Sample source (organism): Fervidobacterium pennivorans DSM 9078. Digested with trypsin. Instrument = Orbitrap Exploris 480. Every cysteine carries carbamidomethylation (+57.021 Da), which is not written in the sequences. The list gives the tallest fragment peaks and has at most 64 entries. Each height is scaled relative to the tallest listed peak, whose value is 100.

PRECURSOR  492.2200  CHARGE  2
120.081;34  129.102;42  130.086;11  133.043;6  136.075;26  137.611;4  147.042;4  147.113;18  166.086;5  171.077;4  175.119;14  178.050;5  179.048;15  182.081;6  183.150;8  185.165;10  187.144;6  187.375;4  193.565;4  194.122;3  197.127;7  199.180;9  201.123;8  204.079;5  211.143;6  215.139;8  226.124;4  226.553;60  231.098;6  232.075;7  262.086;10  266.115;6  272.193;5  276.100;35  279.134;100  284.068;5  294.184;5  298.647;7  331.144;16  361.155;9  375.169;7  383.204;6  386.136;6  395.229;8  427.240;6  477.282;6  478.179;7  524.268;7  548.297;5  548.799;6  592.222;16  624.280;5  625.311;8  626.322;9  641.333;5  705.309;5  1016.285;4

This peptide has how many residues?
8 residues.

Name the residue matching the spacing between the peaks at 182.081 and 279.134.
The residue matching the gap of 97.053 is proline (P), residue mass 97.053.

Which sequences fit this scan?
CAVM(ox)NLPY
Chance of being right: 99%
Runners-up: none found

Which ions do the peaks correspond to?
133.043 (a1) | 136.075 (immonium Y) | 182.081 (y1) | 204.079 (a2) | 232.075 (b2) | 279.134 (y2) | 331.144 (b3) | 361.155 (internal VM(ox)N) | 375.169 (internal M(ox)NL) | 478.179 (b4) | 592.222 (b5) | 705.309 (b6)

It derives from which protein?
Glutamate dehydrogenase (Ferpe_1357, H9UD41), residues 103 to 110.

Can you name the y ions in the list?
y1 and y2.

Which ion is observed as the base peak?
The peak at m/z 279.134 is the ion y2, which here means the last 2 residues (PY), charge 1+.

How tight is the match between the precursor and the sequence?
Theory gives m/z 492.2199; the error is then +0.2 ppm.